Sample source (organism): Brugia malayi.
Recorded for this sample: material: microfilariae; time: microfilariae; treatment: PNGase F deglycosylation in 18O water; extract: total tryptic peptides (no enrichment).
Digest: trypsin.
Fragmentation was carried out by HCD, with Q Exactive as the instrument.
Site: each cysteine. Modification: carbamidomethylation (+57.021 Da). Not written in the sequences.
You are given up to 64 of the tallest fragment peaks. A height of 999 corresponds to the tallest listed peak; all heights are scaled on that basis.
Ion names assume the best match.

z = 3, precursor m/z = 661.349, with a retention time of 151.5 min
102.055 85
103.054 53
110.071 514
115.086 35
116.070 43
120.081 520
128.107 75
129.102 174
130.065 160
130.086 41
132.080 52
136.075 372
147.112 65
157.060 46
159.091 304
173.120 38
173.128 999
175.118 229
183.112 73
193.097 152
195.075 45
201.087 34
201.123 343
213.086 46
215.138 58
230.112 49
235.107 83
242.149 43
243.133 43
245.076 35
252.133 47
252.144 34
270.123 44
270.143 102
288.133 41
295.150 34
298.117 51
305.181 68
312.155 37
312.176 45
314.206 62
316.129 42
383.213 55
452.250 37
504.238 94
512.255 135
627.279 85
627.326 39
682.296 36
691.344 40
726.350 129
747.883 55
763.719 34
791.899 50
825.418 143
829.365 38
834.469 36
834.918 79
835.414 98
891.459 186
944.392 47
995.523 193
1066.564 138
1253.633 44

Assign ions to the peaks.
102.055: imm(E) | 110.071: imm(H) | 159.091: imm(W) | 173.128: a2 | 175.118: y1 | 183.112: b2-H2O | 201.087: internal EA | 201.123: b2 | 215.138: internal IE-CO | 242.149: internal AGL | 243.133: internal IE | 245.076: internal DE | 288.133: internal EW-CO | 295.150: y2-NH3 | 298.117: internal EW-H2O | 312.176: y2 | 314.206: b3 | 316.129: internal EW | 383.213: y3 | 512.255: y4 | 627.279: y5 | 691.344: y12++ | 726.350: y6 | 747.883: y13++ | 825.418: y7 | 834.918: y15++ | 835.414: y15++ iso1 | 891.459: y16++ | 995.523: y9 | 1066.564: y10

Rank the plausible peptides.
1. SILSSIEWAGLVVDEAHR 0.99

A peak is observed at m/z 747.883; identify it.
The peak at m/z 747.883 is y13++: the last 13 residues (IEWAGLVVDEAHR), charge 2+.

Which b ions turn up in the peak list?
b2 and b3.

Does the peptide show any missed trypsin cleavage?
Zero missed sites.